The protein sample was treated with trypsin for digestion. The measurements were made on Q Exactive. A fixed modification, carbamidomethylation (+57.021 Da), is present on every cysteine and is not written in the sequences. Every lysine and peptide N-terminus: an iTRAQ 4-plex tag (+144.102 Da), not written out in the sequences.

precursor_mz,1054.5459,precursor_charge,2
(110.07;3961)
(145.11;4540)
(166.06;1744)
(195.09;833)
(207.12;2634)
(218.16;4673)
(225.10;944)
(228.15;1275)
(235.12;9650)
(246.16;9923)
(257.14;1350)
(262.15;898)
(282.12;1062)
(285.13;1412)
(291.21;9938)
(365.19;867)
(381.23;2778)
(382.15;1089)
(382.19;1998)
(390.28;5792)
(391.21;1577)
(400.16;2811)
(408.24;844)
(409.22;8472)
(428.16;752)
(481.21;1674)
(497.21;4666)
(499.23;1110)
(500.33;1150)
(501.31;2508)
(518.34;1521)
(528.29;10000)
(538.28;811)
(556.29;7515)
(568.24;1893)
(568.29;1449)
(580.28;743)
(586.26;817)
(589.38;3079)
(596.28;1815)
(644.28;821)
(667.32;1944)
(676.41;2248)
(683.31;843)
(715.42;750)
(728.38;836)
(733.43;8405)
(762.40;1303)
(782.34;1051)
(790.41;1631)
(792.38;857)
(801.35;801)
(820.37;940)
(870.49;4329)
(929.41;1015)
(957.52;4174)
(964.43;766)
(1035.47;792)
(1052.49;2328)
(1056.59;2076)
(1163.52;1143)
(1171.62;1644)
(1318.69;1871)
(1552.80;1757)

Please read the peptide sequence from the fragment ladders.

Neutral precursor mass: 2107.077 Da, from m/z 1054.5459 at charge 2+.

y ions: C-terminus first, starting mass water plus a proton (19.018):
y1 291.21: +272.19 = K(+144.10)
y2 390.28: +99.07 = V
y3 518.34: +128.06 = Q
y4 589.38: +71.04 = A
y5 676.41: +87.03 = S
y6 733.43: +57.02 = G
y7 870.49: +137.06 = H
y8 957.52: +87.03 = S
y9 1056.59: +99.07 = V
y10 1171.62: +115.03 = D
y11 1318.69: +147.07 = F
y13 1552.80: +234.11 = tentatively A + Y, or F + S, or H + P, order unknown
Beyond the last y ion, up to the whole peptide (MH+): 555.28 = a gap (residues unknown)

b ions read from the N-terminal end; the starting point is a proton (1.007):
b1 246.16: +245.15 = T with the terminal +144.10
b2 409.22: +163.06 = Y
b3 556.29: +147.07 = F
b5 790.41: +234.12 = tentatively A + Y, or F + S, or H + P, order unknown
b7 1052.49: +262.08 = tentatively D + F, or D + M(+15.99), or M + M, order unknown

Reading, N- to C-terminus: TYF[234.12]FDVSHGSAQVK (unresolved stretches are given as masses).

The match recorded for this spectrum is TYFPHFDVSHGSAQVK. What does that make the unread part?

PH weighs 234.112, for the gap of 234.12.
Whole peptide: calculated 2107.073 Da, measured 2107.077.

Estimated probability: 99%
Peak labels:
m/z 528.29: a3
m/z 291.21: y1
m/z 246.16: b1
m/z 235.12: int. PH
m/z 409.22: b2
m/z 733.43: y6
m/z 556.29: b3
m/z 390.28: y2
m/z 218.16: a1
m/z 497.21: int. PHFD
m/z 145.11: whole tag
m/z 870.49: y7
m/z 957.52: y8
m/z 110.07: imm(H)
m/z 589.38: y4
m/z 400.16: int. HFD
m/z 381.23: a2
m/z 207.12: int. PH-CO
m/z 501.31: y3-NH3
m/z 1052.49: b7
m/z 676.41: y5
m/z 1056.59: y9
m/z 382.19: int. FPH
m/z 1318.69: y11
m/z 596.28: int. PHFDV
m/z 1552.80: y13
m/z 1171.62: y10
m/z 790.41: b5
m/z 391.21: b2-H2O
m/z 518.34: y3
m/z 285.13: int. HF
m/z 257.14: int. HF-CO
m/z 762.40: a5
m/z 500.33: y3-H2O
m/z 499.23: int. HFDV
m/z 282.12: int. SHG
m/z 225.10: int. SH
m/z 683.31: int. PHFDVS
m/z 728.38: y12(2+)
m/z 195.09: int. HG
m/z 538.28: b3-H2O
m/z 715.42: y6-H2O